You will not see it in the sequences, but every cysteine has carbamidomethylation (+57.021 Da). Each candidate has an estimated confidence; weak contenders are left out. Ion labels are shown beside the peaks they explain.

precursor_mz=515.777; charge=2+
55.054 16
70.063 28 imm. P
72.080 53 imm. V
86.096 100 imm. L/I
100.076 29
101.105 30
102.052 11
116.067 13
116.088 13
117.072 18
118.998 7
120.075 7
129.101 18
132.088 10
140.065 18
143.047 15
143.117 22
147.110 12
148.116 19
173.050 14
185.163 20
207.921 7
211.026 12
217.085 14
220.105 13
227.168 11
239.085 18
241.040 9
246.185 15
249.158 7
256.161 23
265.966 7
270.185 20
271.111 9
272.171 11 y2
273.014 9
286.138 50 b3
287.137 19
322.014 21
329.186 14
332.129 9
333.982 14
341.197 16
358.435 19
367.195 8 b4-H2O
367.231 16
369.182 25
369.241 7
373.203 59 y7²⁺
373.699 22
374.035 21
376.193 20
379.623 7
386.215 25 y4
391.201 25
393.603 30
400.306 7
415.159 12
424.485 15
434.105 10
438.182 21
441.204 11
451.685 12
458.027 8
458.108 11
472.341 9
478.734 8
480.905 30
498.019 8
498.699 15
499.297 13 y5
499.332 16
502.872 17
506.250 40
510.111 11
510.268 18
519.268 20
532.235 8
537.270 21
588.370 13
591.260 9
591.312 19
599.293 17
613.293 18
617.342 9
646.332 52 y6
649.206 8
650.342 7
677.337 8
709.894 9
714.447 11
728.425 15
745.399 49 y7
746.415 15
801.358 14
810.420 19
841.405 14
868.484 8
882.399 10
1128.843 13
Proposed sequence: DGIVM[+15.9949]LGGPR, probable, 90%
Mods: oxidation on M5
Bond coverage: 5 of 9
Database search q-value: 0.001
Order not fixed by the main ion series: D1-I3, P9-R10

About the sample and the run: The specimen is from Morus alba. Conditions of this sample: material: suspension culture cells; extract: total protein, phenol extraction, tryptic digest. The protein sample was treated with trypsin for digestion. Note that the data were acquired on 6550 iFunnel Q-TOF LC/MS with CID fragmentation.